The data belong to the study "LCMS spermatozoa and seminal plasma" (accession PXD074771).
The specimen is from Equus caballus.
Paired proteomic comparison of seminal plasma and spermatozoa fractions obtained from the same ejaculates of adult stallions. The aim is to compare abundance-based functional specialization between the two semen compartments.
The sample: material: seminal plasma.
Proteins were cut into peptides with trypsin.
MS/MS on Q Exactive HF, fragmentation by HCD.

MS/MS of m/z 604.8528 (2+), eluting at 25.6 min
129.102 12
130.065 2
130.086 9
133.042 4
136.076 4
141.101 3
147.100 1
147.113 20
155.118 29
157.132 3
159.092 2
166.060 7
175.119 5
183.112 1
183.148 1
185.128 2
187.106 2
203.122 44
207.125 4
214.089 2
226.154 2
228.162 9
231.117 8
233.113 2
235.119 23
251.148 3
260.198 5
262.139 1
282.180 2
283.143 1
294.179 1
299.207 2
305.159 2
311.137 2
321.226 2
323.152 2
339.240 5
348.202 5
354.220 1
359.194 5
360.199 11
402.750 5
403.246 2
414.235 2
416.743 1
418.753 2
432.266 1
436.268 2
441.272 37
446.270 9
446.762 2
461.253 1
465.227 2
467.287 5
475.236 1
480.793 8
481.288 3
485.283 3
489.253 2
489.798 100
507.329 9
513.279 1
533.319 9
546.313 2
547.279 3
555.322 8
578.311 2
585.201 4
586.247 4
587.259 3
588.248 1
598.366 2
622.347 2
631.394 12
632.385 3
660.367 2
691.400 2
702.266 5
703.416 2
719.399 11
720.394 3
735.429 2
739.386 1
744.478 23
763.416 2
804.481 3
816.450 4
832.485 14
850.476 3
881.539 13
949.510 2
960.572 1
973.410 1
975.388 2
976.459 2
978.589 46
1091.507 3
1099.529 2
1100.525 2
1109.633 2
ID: VMPHLK(cam)WIK (moderate)
Measured neutral mass: 1207.691 Da
Peak labels: y(1) 147.113, y(2) 260.198, y(4) 631.394, y(5) 744.478, y(6) 881.539, y(6)²⁺ 441.272, y(7) 978.589, y(7)²⁺ 489.798, y(8) 1109.633, y(8)²⁺ 555.322, b(2) 231.117, b(4) 465.227, b(5) 578.311, b(7) 949.510, y(1)-H2O 129.102, y(1)-NH3 130.086, y(7)-NH3²⁺ 481.288, a(2) 203.122, PH-CO internal 207.125, PH internal 235.119, HL internal 251.148, LK(cam) internal 299.207, PHL internal 348.202, HLK(cam) internal 436.268, PHLK(cam) internal 533.319, HLK(cam)W internal 622.347, PHLK(cam)W internal 719.399, PHLK(cam)WI internal 832.485, W immonium 159.092